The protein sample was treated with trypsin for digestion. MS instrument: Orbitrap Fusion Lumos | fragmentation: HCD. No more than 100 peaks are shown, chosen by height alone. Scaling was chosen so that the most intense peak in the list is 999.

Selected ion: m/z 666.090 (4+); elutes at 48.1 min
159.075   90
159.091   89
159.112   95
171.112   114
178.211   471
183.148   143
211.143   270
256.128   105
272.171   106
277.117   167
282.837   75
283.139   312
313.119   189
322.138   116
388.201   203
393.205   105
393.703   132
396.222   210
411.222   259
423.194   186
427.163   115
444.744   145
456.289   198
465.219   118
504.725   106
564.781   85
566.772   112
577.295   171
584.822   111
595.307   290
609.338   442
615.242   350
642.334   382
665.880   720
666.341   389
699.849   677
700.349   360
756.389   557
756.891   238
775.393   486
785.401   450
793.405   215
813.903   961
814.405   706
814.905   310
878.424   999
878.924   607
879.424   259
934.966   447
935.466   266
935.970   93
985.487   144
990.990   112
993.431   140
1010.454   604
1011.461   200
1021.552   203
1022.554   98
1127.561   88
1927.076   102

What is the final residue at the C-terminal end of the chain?
That is arginine (R).

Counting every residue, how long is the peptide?
Residues: 24.

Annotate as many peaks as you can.
272.17 = y2 +PR; 456.29 = y4 +LA; 584.82 = y10++; 642.33 = y11++ +D; 699.85 = y12++ +D; 756.39 = y13++ +L; 813.90 = y14++ +D; 878.42 = y15++ +E; 934.97 = y16++ +L; 985.49 = y17++ +T; 211.14 = b2 +PL; 411.22 = b4 +EA; 595.31 = b6 +PS; 793.41 = b8 +PT; 577.30 = b6-H2O; 775.39 = b8-H2O; 183.15 = a2; 171.11 = internal AV; 256.13 = internal APS; 700.35 = y12++ isotope; 756.89 = y13++ isotope; 814.41 = y14++ isotope; 814.91 = y14++ 2nd isotope; 878.92 = y15++ isotope; 879.42 = y15++ 2nd isotope; 935.47 = y16++ isotope; 935.97 = y16++ 2nd isotope

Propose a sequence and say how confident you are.
PLEAPSPTLEDLDDEQREAVLAPR
P(correct): 99%
Other candidates: none found